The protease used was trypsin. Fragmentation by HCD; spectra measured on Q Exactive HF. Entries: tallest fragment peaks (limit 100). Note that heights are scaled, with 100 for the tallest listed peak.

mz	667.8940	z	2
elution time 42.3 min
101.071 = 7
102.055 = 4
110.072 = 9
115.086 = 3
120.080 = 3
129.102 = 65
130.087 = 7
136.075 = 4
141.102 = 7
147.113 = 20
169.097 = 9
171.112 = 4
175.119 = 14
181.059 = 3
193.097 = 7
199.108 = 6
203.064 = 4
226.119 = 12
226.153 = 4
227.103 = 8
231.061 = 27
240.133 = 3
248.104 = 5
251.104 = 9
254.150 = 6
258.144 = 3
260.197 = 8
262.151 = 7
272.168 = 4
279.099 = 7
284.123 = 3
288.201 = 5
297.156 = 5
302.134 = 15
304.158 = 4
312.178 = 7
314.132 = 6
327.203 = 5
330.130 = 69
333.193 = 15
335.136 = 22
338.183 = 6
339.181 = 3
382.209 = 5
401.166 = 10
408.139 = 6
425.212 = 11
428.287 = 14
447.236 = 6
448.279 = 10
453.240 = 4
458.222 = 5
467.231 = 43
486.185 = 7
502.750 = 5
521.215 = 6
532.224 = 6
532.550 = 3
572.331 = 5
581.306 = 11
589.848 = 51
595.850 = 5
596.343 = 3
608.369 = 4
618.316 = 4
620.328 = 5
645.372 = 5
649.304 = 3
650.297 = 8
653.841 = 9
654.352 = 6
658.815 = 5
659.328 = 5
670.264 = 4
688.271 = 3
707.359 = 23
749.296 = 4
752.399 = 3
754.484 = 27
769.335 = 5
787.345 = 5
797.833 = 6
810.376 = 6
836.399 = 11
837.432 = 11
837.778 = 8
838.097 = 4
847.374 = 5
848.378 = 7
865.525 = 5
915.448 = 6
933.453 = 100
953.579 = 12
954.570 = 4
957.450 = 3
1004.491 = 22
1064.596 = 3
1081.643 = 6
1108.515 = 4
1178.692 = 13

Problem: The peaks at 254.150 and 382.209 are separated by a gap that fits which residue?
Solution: Measured gap 128.059 versus residue mass 128.059: a match to glutamine (Q).

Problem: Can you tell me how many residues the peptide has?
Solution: The peptide is 12 residues long.

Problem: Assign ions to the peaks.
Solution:
- 147.113: y1
- 260.197: y2
- 428.287: y4
- 754.484: y7
- 953.579: y9
- 1081.643: y10
- 1178.692: y11
- 589.848: y11 2+
- 254.150: b2
- 382.209: b3
- 581.306: b5
- 130.087: y1-NH3
- 129.102: a1
- 226.153: a2
- 297.156: internal PQA
- 327.203: internal PTK
- 425.212: internal PQAQ
- 101.071: Imm-Q

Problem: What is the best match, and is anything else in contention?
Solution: [+57.0215]-VPQAQPTKPALK
Probability correct: 85%
Competing matches: none of these (confidence 15%)

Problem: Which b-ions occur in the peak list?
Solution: b2, b3 and b5.

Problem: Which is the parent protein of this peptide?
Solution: Double-stranded RNA-binding protein Staufen homolog 1 (STAU1, O95793), residues 356 to 367.

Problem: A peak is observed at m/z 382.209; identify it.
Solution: m/z 382.209, ion b3, the first 3 residues (VPQ), charge 1+.

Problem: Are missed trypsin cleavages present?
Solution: There are none.